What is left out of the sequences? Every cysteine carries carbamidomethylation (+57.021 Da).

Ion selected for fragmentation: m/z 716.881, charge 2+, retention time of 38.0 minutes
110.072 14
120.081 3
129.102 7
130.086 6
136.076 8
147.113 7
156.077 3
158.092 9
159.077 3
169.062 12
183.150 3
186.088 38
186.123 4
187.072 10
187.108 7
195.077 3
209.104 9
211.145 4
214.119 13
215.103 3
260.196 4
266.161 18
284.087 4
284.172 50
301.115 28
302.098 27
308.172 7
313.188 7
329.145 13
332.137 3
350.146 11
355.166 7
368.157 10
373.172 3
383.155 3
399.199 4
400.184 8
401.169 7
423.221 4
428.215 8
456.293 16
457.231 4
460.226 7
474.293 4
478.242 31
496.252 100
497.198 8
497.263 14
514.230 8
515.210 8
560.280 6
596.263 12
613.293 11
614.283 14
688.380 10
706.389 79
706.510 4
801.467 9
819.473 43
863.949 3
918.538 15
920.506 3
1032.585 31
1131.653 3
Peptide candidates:
1. NADVNVLPIPDHK at M+1 | likely
2. N[Deamidated]ADVNVLPIPDHK | unlikely
Either deamidation, or the instrument picked a heavier isotope.
Species: Homo sapiens
Fragment assignments, assuming the first:
110.07: imm. H
129.10: y1-H2O+
130.09: y1-NH3+
147.11: y1+
158.09: a2+
159.08: AD-CO internal
169.06: b2-NH3+
183.15: LP-CO internal
186.09: b2+
186.12: VN-CO internal
187.07: AD internal
187.11: DV-CO internal
211.15: LP internal
214.12: VN internal
215.10: DV internal
266.16: y2-H2O+
284.09: b3-NH3+
284.17: y2+
301.12: b3+
313.19: VNV internal
329.15: DVN internal
350.15: PDH internal
383.16: b4-NH3+
399.20: y3+
400.18: b4+
423.22: PIPD internal
428.22: DVNV internal
478.24: y4-H2O+
496.25: y4+
497.20: b5-NH3+
514.23: b5+
560.28: PIPDH internal
596.26: b6-NH3+
613.29: b6+
688.38: y6-H2O+
706.39: y6+
801.47: y7-H2O+
819.47: y7+
918.54: y8+
1032.59: y9+
1131.65: y10+

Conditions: The sample is from Homo sapiens. Proteins were proteolysed with trypsin. Precursor fragmentation: HCD.